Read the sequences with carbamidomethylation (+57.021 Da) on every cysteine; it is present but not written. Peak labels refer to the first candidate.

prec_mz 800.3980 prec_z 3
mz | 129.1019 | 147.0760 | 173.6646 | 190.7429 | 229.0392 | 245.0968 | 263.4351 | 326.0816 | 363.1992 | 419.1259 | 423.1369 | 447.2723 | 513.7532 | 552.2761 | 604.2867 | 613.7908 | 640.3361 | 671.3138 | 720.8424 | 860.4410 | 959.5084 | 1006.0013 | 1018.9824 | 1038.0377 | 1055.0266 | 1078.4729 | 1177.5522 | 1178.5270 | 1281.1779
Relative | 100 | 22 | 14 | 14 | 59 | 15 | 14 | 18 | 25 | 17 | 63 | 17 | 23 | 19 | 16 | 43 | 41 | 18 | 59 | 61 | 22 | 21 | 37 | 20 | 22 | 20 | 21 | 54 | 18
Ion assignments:
860.44: y8+
959.51: y9+ +V
1018.98: y20++
363.20: b3+ +KYA
513.75: b10++
613.79: b12++ +AE
720.84: b14++ +VD
640.34: int. PKSQQA
Candidates, best first:
1. KYAPISGGDHAEVDVPKSQQATT [low]

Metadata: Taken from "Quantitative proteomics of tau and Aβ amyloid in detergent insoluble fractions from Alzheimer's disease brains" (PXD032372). The sample material stems from Homo sapiens. The sample: material: frontal cortex; clinical group: Alzheimer's disease. Digest: Lys-N. Spectra from Orbitrap Eclipse, fragmentation method HCD.